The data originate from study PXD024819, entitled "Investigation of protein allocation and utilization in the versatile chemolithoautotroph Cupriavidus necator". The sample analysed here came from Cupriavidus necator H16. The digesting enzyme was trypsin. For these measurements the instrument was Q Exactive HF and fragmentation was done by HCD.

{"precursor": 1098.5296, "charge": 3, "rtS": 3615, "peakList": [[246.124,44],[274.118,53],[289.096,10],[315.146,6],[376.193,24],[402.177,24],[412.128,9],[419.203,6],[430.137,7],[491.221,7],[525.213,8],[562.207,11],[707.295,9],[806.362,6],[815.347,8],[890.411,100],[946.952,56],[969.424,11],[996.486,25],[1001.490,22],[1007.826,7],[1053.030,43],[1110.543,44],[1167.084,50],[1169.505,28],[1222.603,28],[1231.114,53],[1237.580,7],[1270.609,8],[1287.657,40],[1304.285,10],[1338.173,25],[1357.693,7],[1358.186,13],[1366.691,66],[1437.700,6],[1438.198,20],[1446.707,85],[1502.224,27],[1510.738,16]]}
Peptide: SWQC[Carbamidomethyl]GTLQLDLVLPERLDAEYVSEDNSR
Estimated probability: 0.99
Alternatives: n/a
Elemental formula: C141H221N39O50S
Calculated mass: 3292.5670 Da
Matched intensity: 92%
Bond coverage: 18 of 27
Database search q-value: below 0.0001
Source protein: Threonine--tRNA ligase (thrS, Q0KBZ3)
Matched peaks:
246.124 a2
274.118 b2
289.096 internal QC[Carbamidomethyl]
315.146 internal WQ
376.193 y3
402.177 b3
491.221 y4
562.207 b4
707.295 y6
806.362 y7
815.347 b7-H2O
890.411 y15²⁺
946.952 y16²⁺
969.424 y8
996.486 y17²⁺
1053.030 y18²⁺
1110.543 y19²⁺
1167.084 y20²⁺
1169.505 y10
1222.603 y21-NH3²⁺
1231.114 y21²⁺
1287.657 y22²⁺
1338.173 y23²⁺
1357.693 y24-H2O²⁺
1358.186 y24-NH3²⁺
1366.691 y24²⁺
1437.700 y25-H2O²⁺
1438.198 y25-NH3²⁺
1446.707 y25²⁺
1502.224 y26-NH3²⁺
1510.738 y26²⁺